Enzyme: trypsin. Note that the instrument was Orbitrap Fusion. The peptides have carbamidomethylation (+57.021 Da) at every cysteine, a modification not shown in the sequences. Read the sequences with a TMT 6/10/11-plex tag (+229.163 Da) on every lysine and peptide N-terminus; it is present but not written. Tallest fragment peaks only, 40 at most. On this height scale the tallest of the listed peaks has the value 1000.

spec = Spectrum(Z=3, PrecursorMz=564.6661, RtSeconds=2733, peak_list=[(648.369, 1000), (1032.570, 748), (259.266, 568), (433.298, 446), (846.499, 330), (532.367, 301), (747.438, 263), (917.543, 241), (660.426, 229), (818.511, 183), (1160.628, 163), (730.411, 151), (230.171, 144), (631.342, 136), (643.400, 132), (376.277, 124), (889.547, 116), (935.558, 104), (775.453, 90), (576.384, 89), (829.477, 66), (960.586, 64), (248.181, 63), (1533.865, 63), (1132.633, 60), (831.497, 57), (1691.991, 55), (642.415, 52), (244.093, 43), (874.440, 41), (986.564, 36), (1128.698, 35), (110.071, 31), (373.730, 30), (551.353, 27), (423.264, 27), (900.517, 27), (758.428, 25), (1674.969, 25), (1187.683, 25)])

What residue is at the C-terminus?
K (lysine).

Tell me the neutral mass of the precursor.
M = (m/z − 1.00728) × 3 = 1690.976 Da.

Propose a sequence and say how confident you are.
RFDVVAN[+0.9840]QVGK, 99%

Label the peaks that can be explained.
230.171	tag ion
244.093	int N[+0.9840]Q
376.277	y1
433.298	y2
532.367	y3
631.342	b3-NH3
642.415	y4-H2O
643.400	y4-NH3
648.369	b3
660.426	y4
730.411	b4-NH3
747.438	b4
758.428	y5-NH3
775.453	y5
818.511	a5
829.477	b5-NH3
846.499	b5
889.547	a6
900.517	b6-NH3
917.543	b6
1032.570	b7
1132.633	a8
1160.628	b8
1691.991	parent

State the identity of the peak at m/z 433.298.
That's y2 at m/z 433.298, in other words the last 2 residues (GK), charge 1+.

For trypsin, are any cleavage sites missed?
1 left uncut: after R1.